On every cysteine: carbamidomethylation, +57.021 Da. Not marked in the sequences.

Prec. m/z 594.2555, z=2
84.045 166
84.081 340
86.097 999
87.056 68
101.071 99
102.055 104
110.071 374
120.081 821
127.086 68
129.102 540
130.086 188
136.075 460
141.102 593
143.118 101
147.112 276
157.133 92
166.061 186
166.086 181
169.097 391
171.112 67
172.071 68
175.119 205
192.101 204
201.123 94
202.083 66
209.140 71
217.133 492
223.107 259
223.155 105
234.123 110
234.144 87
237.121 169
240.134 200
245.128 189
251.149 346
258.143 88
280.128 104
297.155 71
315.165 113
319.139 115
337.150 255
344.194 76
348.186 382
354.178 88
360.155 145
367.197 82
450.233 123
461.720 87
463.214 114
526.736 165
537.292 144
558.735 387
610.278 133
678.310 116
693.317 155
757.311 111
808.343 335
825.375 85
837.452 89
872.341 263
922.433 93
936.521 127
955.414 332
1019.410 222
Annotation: 147.11 (y1 +K), 234.14 (y2 +S), 348.19 (y4 +GG), 463.21 (y5 +D), 610.28 (y6 +F), 757.31 (y7 +M(+15.99)), 872.34 (y8 +D), 1019.41 (y9 +F), 558.74 (y10++ +P), 169.10 (b2 +AP), 129.10 (y1-H2O), 130.09 (y1-NH3), 223.11 (y5-H2O++), 693.32 (y7-CH4SO), 808.34 (y8-CH4SO), 955.41 (y9-CH4SO), 526.74 (y10-CH4SO++), 141.10 (a2), 202.08 (GGS internal), 360.16 (PFD internal), 84.08 (K-NH3 immonium), 120.08 (F immonium)
Proposed sequence: APFDM(+15.99)FDGGSK - 99%
Formula: C52H74N12O18S; Monoisotopic mass: 1186.4965 Da; Error: -0.0 ppm; Matched intensity: 47%; Backbone bonds with an ion: 9 of 10; Protein: Histidine kinase/HSP90-like ATPase domain-containing protein (PHATRDRAFT_55230, B7GES3); Position in protein: 323-333; Species: Phaeodactylum tricornutum; Observed mass: 1186.496 Da; Order not fixed by the main ion series: none

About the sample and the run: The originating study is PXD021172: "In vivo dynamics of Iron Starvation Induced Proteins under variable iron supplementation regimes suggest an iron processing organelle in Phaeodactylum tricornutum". Organism of origin: Phaeodactylum tricornutum. Sample conditions: material: cells. The protein sample was treated with trypsin for digestion. Spectrometer: Q Exactive Plus.